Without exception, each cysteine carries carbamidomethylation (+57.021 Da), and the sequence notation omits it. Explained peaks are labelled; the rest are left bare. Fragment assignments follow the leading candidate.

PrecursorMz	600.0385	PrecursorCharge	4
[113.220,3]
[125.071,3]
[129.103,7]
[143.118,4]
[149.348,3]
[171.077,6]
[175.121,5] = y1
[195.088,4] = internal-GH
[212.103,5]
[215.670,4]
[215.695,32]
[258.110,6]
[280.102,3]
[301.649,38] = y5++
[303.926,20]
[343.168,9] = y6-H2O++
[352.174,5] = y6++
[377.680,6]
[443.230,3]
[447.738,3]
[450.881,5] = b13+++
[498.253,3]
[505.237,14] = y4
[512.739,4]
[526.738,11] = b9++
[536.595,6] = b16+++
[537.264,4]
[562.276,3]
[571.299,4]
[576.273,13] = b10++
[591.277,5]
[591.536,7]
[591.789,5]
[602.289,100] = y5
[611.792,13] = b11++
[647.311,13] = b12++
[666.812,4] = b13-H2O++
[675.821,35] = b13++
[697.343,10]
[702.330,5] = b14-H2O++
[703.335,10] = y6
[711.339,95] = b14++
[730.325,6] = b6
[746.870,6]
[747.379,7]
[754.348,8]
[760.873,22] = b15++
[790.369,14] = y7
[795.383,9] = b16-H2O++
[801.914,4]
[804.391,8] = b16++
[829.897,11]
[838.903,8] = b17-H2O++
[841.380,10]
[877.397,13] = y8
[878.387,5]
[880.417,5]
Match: ESYRGHQGHVAAGAVSSTPSNER
Estimated probability: 0.99
Close rivals: n/a
Mods: none
Calculated mass: 2396.1217 Da
Matched intensity: 69%
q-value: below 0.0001
From protein: Synemin (Synm, Q70IV5)
Organism: Mus musculus

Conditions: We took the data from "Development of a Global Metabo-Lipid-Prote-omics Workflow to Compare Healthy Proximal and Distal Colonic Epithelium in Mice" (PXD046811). The sample comes from Mus musculus. The sample: genotype: wild type; health: healthy. Peptides were generated by digestion with trypsin. The fragmentation method was HCD, and the measurements were made on Q Exactive HF-X.